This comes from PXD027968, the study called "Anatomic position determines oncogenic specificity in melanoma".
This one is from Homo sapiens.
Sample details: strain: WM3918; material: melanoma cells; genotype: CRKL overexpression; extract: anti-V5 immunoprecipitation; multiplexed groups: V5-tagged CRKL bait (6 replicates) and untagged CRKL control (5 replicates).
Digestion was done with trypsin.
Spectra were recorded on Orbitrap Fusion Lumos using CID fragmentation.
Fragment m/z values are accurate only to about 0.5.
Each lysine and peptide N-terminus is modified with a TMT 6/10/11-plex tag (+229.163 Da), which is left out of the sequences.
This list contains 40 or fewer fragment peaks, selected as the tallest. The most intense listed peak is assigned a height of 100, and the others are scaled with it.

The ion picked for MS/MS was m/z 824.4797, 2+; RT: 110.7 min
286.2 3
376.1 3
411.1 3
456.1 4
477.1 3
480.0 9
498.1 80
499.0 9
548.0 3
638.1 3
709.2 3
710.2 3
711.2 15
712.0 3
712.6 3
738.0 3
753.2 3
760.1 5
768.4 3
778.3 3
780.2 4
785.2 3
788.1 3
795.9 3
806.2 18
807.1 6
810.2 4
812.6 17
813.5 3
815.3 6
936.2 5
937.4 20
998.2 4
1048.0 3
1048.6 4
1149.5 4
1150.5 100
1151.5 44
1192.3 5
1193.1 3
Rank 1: LLPSAPQTLPDGPL
ID confidence: very low, 30%
Other possibilities: none
Precursor neutral mass: 1646.945 Da
Peak identities: 456.1 b2, 480.0 y5-H2O, 498.1 y5, 499.0 y5 iso1, 711.2 b5, 815.3 p-H2O^2+, 937.4 y9, 1150.5 b9, 1151.5 b9 iso1